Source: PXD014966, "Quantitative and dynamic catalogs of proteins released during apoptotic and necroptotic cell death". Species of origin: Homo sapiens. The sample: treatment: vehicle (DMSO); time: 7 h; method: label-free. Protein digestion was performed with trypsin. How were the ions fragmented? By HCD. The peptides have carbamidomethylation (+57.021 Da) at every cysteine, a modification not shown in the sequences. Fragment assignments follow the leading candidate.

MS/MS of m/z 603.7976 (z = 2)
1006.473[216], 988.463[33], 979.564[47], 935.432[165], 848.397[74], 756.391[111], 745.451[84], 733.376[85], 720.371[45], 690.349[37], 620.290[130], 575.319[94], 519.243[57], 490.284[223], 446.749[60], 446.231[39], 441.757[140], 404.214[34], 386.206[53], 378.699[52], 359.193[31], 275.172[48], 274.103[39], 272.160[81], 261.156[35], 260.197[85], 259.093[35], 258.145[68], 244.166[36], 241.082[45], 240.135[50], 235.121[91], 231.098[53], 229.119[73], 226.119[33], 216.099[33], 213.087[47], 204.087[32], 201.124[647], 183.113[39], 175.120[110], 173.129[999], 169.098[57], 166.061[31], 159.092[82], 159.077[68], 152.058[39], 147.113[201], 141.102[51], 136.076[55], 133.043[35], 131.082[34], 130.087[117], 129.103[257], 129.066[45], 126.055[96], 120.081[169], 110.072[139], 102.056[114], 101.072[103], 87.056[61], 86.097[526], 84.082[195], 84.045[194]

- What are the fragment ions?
  y1 +K = 147.113; y2 +Q = 275.172; y3 +E = 404.214; y4 +D = 519.243; y5 +T = 620.290; y6 +I = 733.376; y7 +D = 848.397; y8 +S = 935.432; y9 +A = 1006.473; b2 +SL = 201.124; b3 +A = 272.160; b4 +S = 359.193; y1-H2O = 129.103; y1-NH3 = 130.087; y2-NH3 = 258.145; y3-H2O = 386.206; y9-H2O = 988.463; b2-H2O = 183.113; a2 = 173.129; a3 = 244.166; internal AS-CO = 131.082; internal AS = 159.077; internal DI = 229.119; internal ASD = 274.103; imm. E-H2O = 84.045; imm. K-NH3 = 84.082; imm. L/I = 86.097; imm. Q = 101.072; imm. E = 102.056

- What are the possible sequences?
  SLASDITDEQK (99%)

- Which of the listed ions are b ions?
  b2, b3 and b4.